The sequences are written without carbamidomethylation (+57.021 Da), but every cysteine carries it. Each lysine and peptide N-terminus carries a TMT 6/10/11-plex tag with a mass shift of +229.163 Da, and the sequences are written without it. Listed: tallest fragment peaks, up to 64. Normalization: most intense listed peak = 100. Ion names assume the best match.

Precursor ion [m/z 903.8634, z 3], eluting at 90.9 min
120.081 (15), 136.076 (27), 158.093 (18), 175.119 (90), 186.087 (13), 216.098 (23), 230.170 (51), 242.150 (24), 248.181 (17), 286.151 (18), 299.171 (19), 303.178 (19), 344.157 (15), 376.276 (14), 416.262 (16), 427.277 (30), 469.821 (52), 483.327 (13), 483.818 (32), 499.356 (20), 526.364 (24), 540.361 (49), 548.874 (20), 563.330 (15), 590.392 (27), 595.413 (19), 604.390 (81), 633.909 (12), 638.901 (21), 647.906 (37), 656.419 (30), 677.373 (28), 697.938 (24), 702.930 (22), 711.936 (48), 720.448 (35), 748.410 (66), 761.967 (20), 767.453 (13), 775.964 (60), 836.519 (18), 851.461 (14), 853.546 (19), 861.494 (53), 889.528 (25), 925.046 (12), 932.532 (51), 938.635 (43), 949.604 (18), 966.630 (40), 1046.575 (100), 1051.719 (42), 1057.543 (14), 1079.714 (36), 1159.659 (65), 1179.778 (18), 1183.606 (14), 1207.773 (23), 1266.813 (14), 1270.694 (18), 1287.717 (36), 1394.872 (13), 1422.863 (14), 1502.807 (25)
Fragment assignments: {"175.119": "y1 +R", "303.178": "y2 +Q", "416.262": "y3 +L", "563.330": "y4 +F", "677.373": "y5 +N", "748.410": "y6 +A", "861.494": "y7 +L", "932.532": "y8 +A", "1046.575": "y9 +N", "1159.659": "y10 +L", "1287.717": "y11 +Q", "1502.807": "y13 +SQ", "499.356": "b2 +LR", "853.546": "b6", "427.277": "b6^2", "966.630": "b7 +I", "483.818": "b7^2", "1079.714": "b8 +L", "540.361": "b8^2", "1207.773": "b9 +Q", "604.390": "b9^2", "647.906": "b10^2 +S", "1422.863": "b11 +Q", "711.936": "b11^2", "775.964": "b12^2 +Q", "889.528": "b14^2 +LN", "925.046": "b15^2 +A", "158.093": "y1-NH3", "286.151": "y2-NH3", "1270.694": "y11-NH3", "595.413": "b3-NH3", "836.519": "b6-NH3", "949.604": "b7-NH3", "638.901": "b10-H2O^2", "702.930": "b11-H2O^2", "767.453": "b12-NH3^2", "938.635": "a7", "1051.719": "a8", "1179.778": "a9", "1394.872": "a11", "186.087": "internal NA", "216.098": "internal QS", "242.150": "internal LQ", "299.171": "internal LNA", "344.157": "internal QSQ", "120.081": "imm. F", "230.170": "intact tag"}
Assignment: LRIPSGILQSQQLNALANFLQR
Estimated probability: 99%
PTMs: only the fixed ones
Formula: C118[13C]4H206N35[15N]O33
Mass error: +1.1 ppm
Matched intensity: 81%
Bonds covered: 17 of 21
Species: Synechococcus elongatus
Precursor neutral mass: 2708.568 Da
Order taken from the database: L1-R2, I3-G6

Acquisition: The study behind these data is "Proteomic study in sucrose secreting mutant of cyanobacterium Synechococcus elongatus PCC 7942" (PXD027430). Species sampled: Synechococcus elongatus PCC 7942 = FACHB-805. Sample conditions: strain: PCC 7942. Digest: trypsin. Acquired on Q Exactive HF.